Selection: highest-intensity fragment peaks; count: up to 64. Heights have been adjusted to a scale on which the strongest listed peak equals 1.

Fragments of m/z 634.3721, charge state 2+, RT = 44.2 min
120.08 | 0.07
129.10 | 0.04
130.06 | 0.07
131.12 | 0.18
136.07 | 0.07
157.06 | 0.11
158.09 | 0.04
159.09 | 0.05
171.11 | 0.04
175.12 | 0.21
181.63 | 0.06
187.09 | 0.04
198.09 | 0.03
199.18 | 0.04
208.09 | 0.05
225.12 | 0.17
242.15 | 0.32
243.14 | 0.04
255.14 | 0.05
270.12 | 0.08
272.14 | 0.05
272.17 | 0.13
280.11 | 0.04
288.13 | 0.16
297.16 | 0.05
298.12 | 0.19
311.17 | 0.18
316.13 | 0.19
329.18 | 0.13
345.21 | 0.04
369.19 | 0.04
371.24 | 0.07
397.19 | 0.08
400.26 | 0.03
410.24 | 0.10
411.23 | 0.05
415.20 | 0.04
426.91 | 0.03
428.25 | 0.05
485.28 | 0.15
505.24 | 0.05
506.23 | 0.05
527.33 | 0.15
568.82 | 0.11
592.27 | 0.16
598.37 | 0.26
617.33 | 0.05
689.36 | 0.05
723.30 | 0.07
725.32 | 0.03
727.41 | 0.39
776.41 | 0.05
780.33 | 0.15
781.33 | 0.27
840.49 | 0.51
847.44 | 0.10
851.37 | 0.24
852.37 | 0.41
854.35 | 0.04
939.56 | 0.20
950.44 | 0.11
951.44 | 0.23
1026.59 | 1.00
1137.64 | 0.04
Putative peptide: IQSVIEAGVVPR
Estimated confidence: secure, 99%
Elemental formula: C56H98N16O17 | Calculated mass: 1266.7296 Da | Precursor mass error: +0.0 ppm | Explained intensity: 50% | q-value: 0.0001 | Observed mass: 1266.730 Da
Peak labels: 175.12 -> y1, 272.17 -> y2, 371.24 -> y3, 527.33 -> y5, 598.37 -> y6, 727.41 -> y7, 840.49 -> y8, 939.56 -> y9, 1026.59 -> y10, 242.15 -> b2, 329.18 -> b3, 428.25 -> b4, 158.09 -> y1-NH3, 255.14 -> y2-NH3, 568.82 -> y11-H2O²⁺, 225.12 -> b2-NH3, 311.17 -> b3-H2O, 410.24 -> b4-H2O, 411.23 -> b4-NH3, 400.26 -> a4

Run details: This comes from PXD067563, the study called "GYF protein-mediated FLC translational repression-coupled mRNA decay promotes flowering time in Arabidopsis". The specimen is from Arabidopsis thaliana. The sample: material: seedlings; time: 1 week old; genotype: wild type; treatment: GFP-Trap pull-down; extract: GFP-Trap immunoprecipitate, on-bead digest. enzyme=trypsin. Spectra were recorded on Orbitrap Eclipse using HCD fragmentation.